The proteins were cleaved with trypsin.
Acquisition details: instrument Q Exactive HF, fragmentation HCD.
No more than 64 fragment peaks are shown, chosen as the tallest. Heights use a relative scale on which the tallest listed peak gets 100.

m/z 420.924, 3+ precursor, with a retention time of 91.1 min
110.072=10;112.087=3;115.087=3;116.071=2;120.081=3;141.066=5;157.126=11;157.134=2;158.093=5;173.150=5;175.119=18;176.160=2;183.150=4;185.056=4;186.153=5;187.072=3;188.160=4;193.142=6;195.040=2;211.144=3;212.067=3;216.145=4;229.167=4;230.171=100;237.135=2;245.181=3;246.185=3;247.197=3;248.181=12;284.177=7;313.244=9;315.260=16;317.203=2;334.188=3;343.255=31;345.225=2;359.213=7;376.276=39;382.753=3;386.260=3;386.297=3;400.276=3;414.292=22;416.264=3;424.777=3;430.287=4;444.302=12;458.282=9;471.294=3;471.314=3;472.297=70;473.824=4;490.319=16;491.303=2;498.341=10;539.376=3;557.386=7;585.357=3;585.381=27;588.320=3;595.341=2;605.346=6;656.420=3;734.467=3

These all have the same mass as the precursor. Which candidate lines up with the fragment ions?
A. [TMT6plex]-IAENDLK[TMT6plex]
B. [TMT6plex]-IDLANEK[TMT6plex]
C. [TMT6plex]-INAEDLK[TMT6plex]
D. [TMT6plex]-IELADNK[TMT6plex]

Pick D, [TMT6plex]-IELADNK[TMT6plex]. b and y ion matches: 4 for A, 3 for B, 3 for C and 7 for D.

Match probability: 98%
Fragment assignments: 230.171 -> intact tag; 315.260 -> a1; 343.255 -> b1; 376.276 -> y1; 444.302 -> a2; 472.297 -> b2; 490.319 -> y2; 557.386 -> a3; 585.381 -> b3; 588.320 -> y3-NH3; 605.346 -> y3; 656.420 -> b4